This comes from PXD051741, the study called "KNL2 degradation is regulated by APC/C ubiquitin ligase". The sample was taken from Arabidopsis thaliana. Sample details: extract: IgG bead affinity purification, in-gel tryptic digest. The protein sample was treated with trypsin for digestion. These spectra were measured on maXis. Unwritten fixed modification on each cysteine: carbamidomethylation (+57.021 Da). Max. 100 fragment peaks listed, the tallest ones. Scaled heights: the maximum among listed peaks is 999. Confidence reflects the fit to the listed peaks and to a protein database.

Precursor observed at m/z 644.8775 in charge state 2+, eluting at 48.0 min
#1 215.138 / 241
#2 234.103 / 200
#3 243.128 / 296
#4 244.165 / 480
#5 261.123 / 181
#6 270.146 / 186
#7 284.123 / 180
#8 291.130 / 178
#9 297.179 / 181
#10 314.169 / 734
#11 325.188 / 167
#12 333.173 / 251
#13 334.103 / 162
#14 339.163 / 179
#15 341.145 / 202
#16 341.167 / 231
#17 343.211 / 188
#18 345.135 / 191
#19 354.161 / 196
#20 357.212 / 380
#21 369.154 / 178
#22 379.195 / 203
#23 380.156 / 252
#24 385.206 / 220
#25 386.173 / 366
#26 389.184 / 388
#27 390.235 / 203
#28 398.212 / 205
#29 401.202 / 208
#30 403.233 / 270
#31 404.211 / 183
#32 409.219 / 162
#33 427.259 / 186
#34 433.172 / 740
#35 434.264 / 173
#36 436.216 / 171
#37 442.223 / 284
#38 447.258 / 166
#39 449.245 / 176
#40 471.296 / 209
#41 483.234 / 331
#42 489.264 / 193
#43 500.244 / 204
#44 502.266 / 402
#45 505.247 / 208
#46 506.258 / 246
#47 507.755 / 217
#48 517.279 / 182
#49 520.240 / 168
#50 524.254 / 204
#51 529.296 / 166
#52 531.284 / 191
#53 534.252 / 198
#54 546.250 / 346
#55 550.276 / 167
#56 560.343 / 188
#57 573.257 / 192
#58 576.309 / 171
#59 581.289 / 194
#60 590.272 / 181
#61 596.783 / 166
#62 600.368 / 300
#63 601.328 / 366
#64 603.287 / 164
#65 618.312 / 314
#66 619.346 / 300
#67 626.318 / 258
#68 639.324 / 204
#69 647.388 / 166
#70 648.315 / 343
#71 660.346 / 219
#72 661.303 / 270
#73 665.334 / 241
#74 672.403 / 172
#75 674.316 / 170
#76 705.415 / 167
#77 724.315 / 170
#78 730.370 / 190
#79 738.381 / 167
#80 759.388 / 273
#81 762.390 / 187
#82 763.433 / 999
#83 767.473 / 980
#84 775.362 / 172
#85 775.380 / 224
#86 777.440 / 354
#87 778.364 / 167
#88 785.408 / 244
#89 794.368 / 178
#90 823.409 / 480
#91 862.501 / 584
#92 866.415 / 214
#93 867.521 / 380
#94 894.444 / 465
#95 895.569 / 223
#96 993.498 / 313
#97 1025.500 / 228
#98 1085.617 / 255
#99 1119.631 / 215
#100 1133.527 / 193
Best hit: AIEIVYAATLPK
P(correct): 0.90
Precursor mass error: -2.6 ppm; Matched intensity: 13%; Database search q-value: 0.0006; Observed mass: 1287.740 Da
Matched peaks: y2 = 244.17 | b3 = 314.17 | b4 = 427.26 | y6 = 600.37 | y7 = 763.43 | y8 = 862.50